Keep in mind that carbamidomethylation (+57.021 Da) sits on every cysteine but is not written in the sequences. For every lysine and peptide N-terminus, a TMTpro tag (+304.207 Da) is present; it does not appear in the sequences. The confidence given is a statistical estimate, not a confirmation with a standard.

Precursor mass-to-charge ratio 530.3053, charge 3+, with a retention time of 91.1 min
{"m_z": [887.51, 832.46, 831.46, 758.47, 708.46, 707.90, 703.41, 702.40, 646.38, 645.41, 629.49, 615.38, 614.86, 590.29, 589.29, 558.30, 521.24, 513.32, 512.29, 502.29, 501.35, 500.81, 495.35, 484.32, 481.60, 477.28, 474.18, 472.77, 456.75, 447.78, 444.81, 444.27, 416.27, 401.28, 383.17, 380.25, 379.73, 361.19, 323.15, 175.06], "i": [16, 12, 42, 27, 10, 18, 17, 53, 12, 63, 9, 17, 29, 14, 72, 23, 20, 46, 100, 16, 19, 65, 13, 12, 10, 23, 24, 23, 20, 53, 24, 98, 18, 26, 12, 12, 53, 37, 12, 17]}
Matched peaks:
175.06 → y1
361.19 → y2
474.18 → y3
589.29 → y4
702.40 → y5
831.46 → y6
416.27 → y6++
472.77 → y7++
477.28 → b2
645.41 → b4
758.47 → b5
379.73 → b5++
887.51 → b6
444.27 → b6++
500.81 → b7++
558.30 → b8++
614.86 → b9++
707.90 → b10++
590.29 → y4 isotope
646.38 → b4 isotope
703.41 → y5 isotope
832.46 → y6 isotope
Top hit: TAPAIELDLWR [99%]
Molecular formula: C67[13C]7H118N16[15N]2O20
Intensity explained: 64%
Bond coverage: 8 of 10
Source protein: Putative CONSERVED TRANSMEMBRANE TRANSPORT PROTEIN (KY5_6727, A0A291QJY0)
Measured neutral mass: 1587.894 Da
Order taken from the database: T1-A2, P3-A4

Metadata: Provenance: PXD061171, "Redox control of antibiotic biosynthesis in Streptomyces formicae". Sample species: Streptomyces formicae. Sample conditions: material: whole-cell biomass; medium: SFM agar; time: 5 days growth. Cleavage enzyme: trypsin. Spectra were recorded on Orbitrap Eclipse using CID fragmentation. Fragment masses are of low resolution, good to about 0.5 m/z.